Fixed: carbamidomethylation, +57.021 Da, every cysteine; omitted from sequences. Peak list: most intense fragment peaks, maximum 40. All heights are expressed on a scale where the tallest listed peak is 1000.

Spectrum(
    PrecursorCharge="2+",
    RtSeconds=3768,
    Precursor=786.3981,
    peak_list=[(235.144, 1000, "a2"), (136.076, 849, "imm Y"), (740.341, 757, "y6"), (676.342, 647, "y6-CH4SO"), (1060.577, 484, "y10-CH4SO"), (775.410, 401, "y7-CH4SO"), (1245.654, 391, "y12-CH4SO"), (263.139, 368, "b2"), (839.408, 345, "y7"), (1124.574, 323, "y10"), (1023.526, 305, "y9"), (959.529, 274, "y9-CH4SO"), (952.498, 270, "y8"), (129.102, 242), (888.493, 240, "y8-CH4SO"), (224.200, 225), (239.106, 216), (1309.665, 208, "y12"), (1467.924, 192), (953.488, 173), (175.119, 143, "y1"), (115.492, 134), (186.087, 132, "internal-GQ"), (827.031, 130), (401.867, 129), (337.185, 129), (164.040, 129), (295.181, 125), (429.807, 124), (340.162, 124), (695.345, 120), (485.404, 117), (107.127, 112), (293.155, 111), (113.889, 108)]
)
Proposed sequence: YVGQTAIVPM(+15.99)TYGR
Est. probability: 99%
Alternative assignments: n/a
Error: +0.2 ppm
Matched intensity: 73%
Cleavages seen: 7 of 13
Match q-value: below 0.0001
Measured neutral mass: 1570.782 Da
Stretches of unproven order: Y1-V2, G3-Q4, P9-G13

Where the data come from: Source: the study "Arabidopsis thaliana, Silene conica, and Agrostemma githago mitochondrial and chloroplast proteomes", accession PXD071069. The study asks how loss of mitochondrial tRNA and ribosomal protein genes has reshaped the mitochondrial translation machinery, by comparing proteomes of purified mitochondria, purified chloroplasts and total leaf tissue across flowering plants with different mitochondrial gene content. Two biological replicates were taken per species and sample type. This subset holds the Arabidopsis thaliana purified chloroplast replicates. Sample conditions: organism: Arabidopsis thaliana; strain: Col-0; material: purified chloroplasts from rosette leaves; time: about 9 weeks after sowing; medium: potting mix, short day (10 h light); extract: PreOmics iST lysis, S-trap tryptic digest. Proteins were proteolysed with trypsin. Run on Q Exactive HF, fragmented with HCD.